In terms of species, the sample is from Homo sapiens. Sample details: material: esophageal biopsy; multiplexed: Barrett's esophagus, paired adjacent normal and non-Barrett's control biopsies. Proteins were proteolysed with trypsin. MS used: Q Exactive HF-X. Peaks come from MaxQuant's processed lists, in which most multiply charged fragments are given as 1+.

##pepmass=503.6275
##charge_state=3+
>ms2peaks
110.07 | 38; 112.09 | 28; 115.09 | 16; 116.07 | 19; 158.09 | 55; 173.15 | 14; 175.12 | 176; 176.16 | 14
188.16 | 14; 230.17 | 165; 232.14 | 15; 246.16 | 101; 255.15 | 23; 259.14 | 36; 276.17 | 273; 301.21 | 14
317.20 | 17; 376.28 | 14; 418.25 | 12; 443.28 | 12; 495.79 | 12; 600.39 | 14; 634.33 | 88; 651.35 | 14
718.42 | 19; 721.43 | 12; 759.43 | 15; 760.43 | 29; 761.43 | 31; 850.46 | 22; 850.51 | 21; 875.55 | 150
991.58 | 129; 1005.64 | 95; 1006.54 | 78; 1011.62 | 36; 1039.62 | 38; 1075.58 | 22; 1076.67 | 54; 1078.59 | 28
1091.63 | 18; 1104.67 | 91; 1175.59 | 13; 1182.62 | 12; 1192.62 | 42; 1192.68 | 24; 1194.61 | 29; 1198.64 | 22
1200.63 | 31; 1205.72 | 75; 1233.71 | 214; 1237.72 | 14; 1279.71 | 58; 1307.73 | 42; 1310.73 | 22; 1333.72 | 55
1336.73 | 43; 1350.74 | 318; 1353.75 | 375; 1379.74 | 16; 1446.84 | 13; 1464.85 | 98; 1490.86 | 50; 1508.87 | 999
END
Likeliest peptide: [+229.1629]-STTN[+0.9840]K[+229.1629]LETR [high]
Modifications: a TMT 6/10/11-plex tag on the N-terminus, deamidation on N4 and a TMT 6/10/11-plex tag on K5 | Chemical formula: C58[13C]8H115N15[15N]2O22 | Calculated monoisotopic mass: 1507.8612 Da | Mass error: -0.3 ppm | Backbone bonds with an ion: 8 of 8 | Protein: Plakophilin-1 (PKP1, Q13835)
Marked peaks:
immonium R-NH3: 112.09
y1-NH3+: 158.09
y1+: 175.12
cleaved tag: 230.17
y2-NH3+: 259.14
y2+: 276.17
b1+: 317.20
b2+: 418.25
y6++: 495.79
int(K[+229.1629]LE): 600.39
b4+: 634.33
y5+: 875.55
b5+: 991.58
a6+: 1076.67
y7+: 1091.63
b6+: 1104.67
y8+: 1192.68
a7+: 1205.72
b7+: 1233.71
prec+: 1508.87